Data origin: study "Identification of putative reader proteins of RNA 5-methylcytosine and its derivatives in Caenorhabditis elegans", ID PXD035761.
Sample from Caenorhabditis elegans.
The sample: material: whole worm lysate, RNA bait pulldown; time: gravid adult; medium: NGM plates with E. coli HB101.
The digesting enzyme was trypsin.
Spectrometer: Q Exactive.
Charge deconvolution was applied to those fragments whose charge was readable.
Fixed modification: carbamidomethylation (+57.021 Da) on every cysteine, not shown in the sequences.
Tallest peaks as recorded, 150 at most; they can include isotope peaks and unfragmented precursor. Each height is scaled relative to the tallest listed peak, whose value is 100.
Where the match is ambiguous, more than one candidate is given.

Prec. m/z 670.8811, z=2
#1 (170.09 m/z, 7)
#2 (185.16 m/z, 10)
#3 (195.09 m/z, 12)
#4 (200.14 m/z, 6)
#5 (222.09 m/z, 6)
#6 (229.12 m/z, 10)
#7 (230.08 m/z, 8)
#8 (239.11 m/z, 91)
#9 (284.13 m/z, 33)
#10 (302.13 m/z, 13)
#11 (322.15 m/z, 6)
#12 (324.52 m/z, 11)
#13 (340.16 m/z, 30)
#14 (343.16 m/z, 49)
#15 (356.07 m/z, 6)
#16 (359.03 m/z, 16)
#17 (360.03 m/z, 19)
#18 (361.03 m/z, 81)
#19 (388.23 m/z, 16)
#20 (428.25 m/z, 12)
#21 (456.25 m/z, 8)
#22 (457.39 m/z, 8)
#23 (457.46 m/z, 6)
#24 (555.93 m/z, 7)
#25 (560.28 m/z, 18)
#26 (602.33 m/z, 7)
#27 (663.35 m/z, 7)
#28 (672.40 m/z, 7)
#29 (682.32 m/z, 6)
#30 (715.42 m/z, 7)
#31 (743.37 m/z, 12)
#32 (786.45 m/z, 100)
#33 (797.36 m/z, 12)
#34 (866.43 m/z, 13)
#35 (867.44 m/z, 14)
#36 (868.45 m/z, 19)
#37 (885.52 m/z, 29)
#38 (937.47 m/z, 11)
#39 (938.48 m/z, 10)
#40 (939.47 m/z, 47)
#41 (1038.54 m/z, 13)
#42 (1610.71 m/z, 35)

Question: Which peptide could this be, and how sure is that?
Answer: LDNLVAIVDVNR
Match probability: 99%

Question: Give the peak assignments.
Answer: 388.23 y3; 602.33 y5; 715.42 y6; 786.45 y7; 885.52 y8; 229.12 b2; 343.16 b3; 456.25 b4; 428.25 a4

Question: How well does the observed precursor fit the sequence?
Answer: The theoretical m/z is 670.8803, which gives an error of +1.3 ppm.

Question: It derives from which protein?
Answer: transketolase (tkt-1, O17759), residues 171 to 182.

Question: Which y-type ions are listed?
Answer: y3, y5, y6, y7 and y8.